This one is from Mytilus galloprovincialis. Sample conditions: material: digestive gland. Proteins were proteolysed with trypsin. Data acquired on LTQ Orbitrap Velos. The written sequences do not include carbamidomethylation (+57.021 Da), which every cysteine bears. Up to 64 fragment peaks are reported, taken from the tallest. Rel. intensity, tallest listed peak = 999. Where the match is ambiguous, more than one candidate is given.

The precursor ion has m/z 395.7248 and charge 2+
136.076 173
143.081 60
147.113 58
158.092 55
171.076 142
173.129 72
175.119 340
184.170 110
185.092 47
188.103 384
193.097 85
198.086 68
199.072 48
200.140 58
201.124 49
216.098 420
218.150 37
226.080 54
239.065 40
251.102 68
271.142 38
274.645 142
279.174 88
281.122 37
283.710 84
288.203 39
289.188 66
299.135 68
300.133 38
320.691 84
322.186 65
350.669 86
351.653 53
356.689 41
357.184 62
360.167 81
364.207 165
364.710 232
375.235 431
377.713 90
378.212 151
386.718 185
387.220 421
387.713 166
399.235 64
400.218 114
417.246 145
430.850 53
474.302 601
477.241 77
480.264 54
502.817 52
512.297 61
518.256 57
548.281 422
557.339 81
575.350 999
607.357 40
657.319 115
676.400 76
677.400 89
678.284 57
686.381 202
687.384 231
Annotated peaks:
575.350 → y5
474.302 → y4
375.235 → y3
216.098 → b2
188.103 → a2
175.119 → y1
386.718 → prec-H2O++
279.174 → y5-H2O++
557.339 → y5-H2O
676.400 → y6
173.129 → TV-CO internal
198.086 → b2-H2O
299.135 → b3-H2O
158.092 → y1-NH3
201.124 → TV internal
199.072 → b2-NH3
288.203 → y2
Likeliest peptide: NTTVSLR, probability 99%
Modified residues: none | Error: +0.7 ppm | Explained intensity: 45% | Cleavages seen: 6 of 6 | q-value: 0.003 | Protein's organism: Mytilus galloprovincialis